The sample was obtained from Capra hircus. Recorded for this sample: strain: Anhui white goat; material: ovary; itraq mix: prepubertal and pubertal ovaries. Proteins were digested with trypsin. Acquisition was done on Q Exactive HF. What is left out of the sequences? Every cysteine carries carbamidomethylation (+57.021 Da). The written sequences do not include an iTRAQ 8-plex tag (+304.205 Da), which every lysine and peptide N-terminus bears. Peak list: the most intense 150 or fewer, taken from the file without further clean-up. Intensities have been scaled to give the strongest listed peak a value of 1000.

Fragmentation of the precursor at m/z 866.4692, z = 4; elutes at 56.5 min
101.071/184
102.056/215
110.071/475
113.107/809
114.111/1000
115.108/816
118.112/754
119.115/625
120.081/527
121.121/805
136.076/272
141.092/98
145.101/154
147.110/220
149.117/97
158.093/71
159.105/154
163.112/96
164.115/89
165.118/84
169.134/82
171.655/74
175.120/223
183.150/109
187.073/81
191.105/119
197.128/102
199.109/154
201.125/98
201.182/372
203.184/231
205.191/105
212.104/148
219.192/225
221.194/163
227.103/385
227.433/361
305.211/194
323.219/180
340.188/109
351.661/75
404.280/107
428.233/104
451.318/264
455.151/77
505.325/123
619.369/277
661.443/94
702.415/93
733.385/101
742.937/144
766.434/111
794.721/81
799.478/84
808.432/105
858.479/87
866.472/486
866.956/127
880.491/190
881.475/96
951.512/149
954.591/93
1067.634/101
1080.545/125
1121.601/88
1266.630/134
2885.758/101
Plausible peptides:
  SLNFNAEGEPELLM(ox)LANWRPAQPLK	90%
Modified residues: oxidation on M14
Calculated mass: 3461.8591 Da
Matched intensity: 52%
Cleavages seen: 11 of 24
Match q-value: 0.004
From protein: Carbonic anhydrase (CA2, A0A452EUD9)
Taxon: Capra hircus
Precursor neutral mass: 3461.848 Da
Fragment ions: immonium Q 101.071; immonium E 102.056; reporter ion 113.107; reporter ion 114.111; reporter ion 115.108; reporter ion 118.112; reporter ion 119.115; reporter ion 121.121; intact tag 305.211; y1 451.318; b2 505.325; b3 619.369; y3 661.443; y10++ 742.937; b4 766.434; y11++ 799.478; precursor++++ 866.472; b5 880.491; b6 951.512; b7 1080.545; b9 1266.630